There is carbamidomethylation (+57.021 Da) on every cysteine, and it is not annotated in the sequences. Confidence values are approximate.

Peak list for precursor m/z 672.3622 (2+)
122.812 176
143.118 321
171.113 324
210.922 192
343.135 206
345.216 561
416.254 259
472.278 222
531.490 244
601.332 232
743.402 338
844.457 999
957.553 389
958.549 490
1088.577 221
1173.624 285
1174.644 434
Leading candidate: VASELTAANAAPTK [0.90]
Cleavages seen: 6 of 13
Precursor neutral mass: 1342.710 Da
Termini: one end was not made by the enzyme
Stretches of unproven order: V1-A2, S3-E4, T6-A8, N9-A10, P12-K14
Assignments: y3 345.216, y4 416.254, y6 601.332, y9 844.457, y10 957.553, y12 1173.624, b2 171.113, b8 743.402, a2 143.118

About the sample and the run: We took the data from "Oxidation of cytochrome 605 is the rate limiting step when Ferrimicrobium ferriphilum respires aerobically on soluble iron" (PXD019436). The biological source of the sample is Ferrimicrobium acidiphilum DSM 19497. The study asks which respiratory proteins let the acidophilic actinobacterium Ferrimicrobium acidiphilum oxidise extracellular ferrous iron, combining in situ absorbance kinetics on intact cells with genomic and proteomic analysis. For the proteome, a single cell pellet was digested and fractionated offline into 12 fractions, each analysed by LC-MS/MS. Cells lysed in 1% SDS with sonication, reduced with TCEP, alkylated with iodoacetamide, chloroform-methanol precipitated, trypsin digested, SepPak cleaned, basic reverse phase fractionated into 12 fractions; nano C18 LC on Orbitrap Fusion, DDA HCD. Recorded for this sample: strain: DSM 19497; material: cells. Digestion protease: trypsin. Instrument used: Orbitrap Fusion. Fragmentation used: HCD.